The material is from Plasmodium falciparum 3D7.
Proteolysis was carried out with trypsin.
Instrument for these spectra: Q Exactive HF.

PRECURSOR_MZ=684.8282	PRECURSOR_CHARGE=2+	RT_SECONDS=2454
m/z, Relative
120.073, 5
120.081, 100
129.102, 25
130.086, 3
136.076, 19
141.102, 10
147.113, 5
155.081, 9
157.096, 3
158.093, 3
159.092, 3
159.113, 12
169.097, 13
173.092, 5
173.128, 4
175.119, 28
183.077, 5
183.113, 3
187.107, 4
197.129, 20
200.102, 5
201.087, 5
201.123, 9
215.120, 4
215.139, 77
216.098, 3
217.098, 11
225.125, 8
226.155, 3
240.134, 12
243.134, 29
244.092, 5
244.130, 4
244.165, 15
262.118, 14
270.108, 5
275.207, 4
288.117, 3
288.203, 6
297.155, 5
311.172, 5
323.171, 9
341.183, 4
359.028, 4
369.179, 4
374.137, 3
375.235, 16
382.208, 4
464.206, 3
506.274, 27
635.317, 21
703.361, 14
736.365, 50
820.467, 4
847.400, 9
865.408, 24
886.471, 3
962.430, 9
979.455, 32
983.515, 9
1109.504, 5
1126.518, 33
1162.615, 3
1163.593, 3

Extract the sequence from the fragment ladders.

Converting the precursor at m/z 684.8282 (2+) to neutral mass gives 1367.642 Da.

With water plus a proton (19.018) as the starting point, the y ladder from the C-terminus reads:
y1 175.119: +156.101 = R
y2 288.203: +113.084 = L/I
y3 375.235: +87.032 = S
y4 506.274: +131.039 = M
y5 635.317: +129.043 = E
y6 736.365: +101.048 = T
y7 865.408: +129.043 = E
y8 979.455: +114.047 = N
y9 1126.518: +147.063 = F
The gap from the last y ion to the whole peptide (MH+) is 242.13, which corresponds to a gap, perhaps E + L/I, or K + N

Combined: {242.13}FNETEMSLR. These steps give only the mass of each gap. L stands for leucine or isoleucine, which have the same mass.

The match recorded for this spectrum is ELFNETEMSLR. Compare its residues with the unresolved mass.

Gap 242.13 -> EL (242.127)
Whole peptide: calculated 1367.639 Da, measured 1367.642.

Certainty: high
Fragment annotation: 120.081 = immonium F; 158.093 = y1-NH3; 173.128 = internal-SL-CO; 175.119 = y1; 183.113 = internal-SL-H2O; 201.123 = internal-SL; 215.139 = a2; 216.098 = internal-NE-CO; 225.125 = b2-H2O; 243.134 = b2; 244.092 = internal-NE; 262.118 = internal-FN; 288.203 = y2; 375.235 = y3; 506.274 = y4; 635.317 = y5; 736.365 = y6; 847.400 = y7-H2O; 865.408 = y7; 962.430 = y8-NH3; 979.455 = y8; 1126.518 = y9